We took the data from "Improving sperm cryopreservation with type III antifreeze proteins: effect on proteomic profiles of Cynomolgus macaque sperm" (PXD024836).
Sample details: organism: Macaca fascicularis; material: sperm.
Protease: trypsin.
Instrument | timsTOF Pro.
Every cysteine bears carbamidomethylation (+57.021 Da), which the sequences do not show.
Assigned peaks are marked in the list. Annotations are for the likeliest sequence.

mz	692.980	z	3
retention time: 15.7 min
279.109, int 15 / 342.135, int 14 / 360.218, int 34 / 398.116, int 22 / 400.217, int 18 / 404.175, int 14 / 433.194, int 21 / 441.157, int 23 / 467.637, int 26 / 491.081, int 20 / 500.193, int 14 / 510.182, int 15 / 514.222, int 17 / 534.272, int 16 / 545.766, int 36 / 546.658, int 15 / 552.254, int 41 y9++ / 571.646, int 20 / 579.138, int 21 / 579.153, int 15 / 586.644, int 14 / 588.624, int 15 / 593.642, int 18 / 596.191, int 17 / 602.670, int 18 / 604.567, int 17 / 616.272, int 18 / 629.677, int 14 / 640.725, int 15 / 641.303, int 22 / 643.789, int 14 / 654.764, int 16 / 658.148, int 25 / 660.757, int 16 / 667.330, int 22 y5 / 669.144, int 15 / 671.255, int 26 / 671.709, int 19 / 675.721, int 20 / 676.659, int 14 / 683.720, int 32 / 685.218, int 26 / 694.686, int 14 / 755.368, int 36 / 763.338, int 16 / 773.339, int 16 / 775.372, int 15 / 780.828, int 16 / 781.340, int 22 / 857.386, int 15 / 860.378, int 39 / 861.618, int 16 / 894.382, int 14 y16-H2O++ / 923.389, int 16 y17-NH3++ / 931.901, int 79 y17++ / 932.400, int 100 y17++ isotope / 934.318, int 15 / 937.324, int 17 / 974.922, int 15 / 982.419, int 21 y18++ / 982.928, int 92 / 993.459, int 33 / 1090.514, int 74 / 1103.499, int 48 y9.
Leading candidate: LTGSSAQEEAPDHSYESLR
How sure: weak, 60%